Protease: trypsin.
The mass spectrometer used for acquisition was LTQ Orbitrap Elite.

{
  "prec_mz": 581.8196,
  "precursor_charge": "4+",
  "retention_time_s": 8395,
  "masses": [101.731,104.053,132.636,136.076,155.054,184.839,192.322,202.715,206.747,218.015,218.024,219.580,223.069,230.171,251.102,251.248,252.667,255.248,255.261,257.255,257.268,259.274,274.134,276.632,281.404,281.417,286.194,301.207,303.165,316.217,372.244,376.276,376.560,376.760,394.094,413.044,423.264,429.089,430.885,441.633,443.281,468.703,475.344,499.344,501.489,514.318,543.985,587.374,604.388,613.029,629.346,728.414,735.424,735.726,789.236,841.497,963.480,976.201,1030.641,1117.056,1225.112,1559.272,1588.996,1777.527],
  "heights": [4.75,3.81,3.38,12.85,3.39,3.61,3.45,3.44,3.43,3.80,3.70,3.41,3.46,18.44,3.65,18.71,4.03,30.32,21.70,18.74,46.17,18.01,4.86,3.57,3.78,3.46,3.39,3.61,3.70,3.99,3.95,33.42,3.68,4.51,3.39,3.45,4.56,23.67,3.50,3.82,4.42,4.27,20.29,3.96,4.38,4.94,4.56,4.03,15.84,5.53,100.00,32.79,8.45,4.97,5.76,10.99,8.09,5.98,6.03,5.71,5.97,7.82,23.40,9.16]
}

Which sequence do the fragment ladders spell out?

Precursor m/z 581.8196, charge 4+, neutral mass 2323.249 Da.

The y series goes from the C-terminus, and its starting value is water plus a proton (19.018):
y1 376.276: +357.258 = K(+229.16)
y2 475.344: +99.068 = V
y3 604.388: +129.044 = E
y4 735.424: +131.036 = M
Between the last y ion and the whole peptide (MH+): 1588.83 = a stretch that the mass alone does not identify

b series, read from the N-terminus, starting from a proton (1.007):
b1 301.207: +300.200 = A with the terminal +229.16
b2 372.244: +71.037 = A
b3 443.281: +71.037 = A
b4 514.318: +71.037 = A
b5 629.346: +115.028 = D
b6 728.414: +99.068 = V
b7 841.497: +113.083 = L/I

b 841.497 plus y 735.424 differs from the neutral mass plus two protons by 748.34 = a stretch that the mass alone does not identify

So far the sequence reads (+229.16)-AAAADVL[748.34 Da]MEVK(+229.16), with masses in place of the unread parts. I and L are not distinguished.

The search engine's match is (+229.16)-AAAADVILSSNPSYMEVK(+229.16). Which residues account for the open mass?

- LSSNPSY: calculated 748.339, observed 748.34
Peptide mass: 2323.250 Da (calculated).

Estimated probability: 0.99
Ion assignments: [(629.346, "b5"), (376.276, "y1"), (728.414, "b6"), (475.344, "y2"), (230.171, "cleaved tag"), (604.388, "y3"), (136.076, "imm. Y"), (841.497, "b7"), (735.424, "y4"), (514.318, "b4"), (443.281, "b3"), (372.244, "b2"), (104.053, "imm. M"), (301.207, "b1")]